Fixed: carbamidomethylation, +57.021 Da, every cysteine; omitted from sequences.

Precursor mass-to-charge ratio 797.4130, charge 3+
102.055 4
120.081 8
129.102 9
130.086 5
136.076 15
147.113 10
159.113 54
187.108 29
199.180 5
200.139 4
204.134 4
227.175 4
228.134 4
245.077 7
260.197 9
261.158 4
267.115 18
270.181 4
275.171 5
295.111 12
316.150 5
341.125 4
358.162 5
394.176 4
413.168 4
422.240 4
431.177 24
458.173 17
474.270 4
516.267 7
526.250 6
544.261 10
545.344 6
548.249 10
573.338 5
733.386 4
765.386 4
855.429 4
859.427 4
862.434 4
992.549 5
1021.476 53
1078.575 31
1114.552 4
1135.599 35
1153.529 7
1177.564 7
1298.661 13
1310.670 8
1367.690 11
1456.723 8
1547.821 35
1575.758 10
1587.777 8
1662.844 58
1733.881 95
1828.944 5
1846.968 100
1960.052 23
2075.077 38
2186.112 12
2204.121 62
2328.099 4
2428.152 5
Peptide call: SVEDILAN(deam)GNRLDFAGTQVEIK
Match probability: 0.90
Lower-ranked matches: none close
Modified residues: deamidation on N8
Chemical formula: C103H168N28O37
Precursor mass error: +1.9 ppm
Matched intensity: 66%
Bonds covered: 10 of 21
Measured neutral mass: 2389.217 Da
Order not shown by the fragments: S1-V2, G9-D13, F14-E20
Annotated peaks:
147.113	y1
260.197	y2
992.549	y9
1547.821	y14
1662.844	y15
1733.881	y16
1846.968	y17
1960.052	y18
2075.077	y19
2204.121	y20
187.108	b2
316.150	b3
431.177	b4
544.261	b5
129.102	y1-H2O
130.086	y1-NH3
1828.944	y17-H2O
2186.112	y20-H2O
413.168	b4-H2O
526.250	b5-H2O
159.113	a2
516.267	a5
199.180	IL-CO internal
200.139	QV-CO internal
227.175	IL internal
228.134	QV internal
245.077	ED internal
358.162	EDI internal
102.055	imm. E
120.081	imm. F

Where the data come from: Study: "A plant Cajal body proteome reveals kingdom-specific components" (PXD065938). Species of origin: Nicotiana benthamiana. Experimental condition: material: leaf nuclear fractions and isolated Cajal bodies; extract: fluorescence-activated sorted nuclei and particles, crosslink reversed; method: label-free, Orbitrap Exploris 480, top20 HCD; pooled peak list. Proteolysis: trypsin. These are deconvoluted peaks, so an ion of higher charge, the precursor included, can appear at its 1+ m/z.